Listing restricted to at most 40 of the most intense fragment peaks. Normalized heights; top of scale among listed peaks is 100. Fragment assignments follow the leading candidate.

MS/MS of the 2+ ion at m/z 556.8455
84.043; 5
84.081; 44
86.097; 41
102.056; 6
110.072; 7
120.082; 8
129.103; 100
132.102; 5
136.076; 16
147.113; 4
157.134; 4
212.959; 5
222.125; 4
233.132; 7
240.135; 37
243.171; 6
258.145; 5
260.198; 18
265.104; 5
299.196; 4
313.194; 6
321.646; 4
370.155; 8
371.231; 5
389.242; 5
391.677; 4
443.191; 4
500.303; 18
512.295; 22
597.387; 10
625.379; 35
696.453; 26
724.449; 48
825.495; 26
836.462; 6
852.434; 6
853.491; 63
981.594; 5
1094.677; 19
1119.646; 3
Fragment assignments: 132.102 y1 +I | 260.198 y2 +K | 389.242 y3 +E | 512.295 b4 | 625.379 b5 +L | 313.194 b5(2+) | 724.449 b6 +V | 853.491 b7 +E | 981.594 b8 +K | 243.171 y2-NH3 | 371.231 y3-H2O | 836.462 b7-NH3 | 597.387 a5 | 696.453 a6 | 825.495 a7 | 240.135 EK-H2O internal | 258.145 EK internal | 84.043 immonium E-H2O | 84.081 immonium K-NH3 | 86.097 immonium L/I | 102.056 immonium E
Sequence: RLQNLVEKI, 99%
Elemental formula: C49H89N15O14
Precursor mass error: +4.6 ppm
Explained intensity: 65%
Backbone bonds with an ion: 5 of 8
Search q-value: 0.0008
Source protein: Transcription initiation factor TFIID subunit 4 (TAF4, O00268)
Location: 909-917
Stretches of unproven order: R1-N4

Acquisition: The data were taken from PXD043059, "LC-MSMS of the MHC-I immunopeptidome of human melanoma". Sample source (organism): Homo sapiens. The sample: extract: MHC class I immunoprecipitated peptides. Keep in mind that nobody digested this sample with a protease before measuring it. The measurements were made on orbitrap.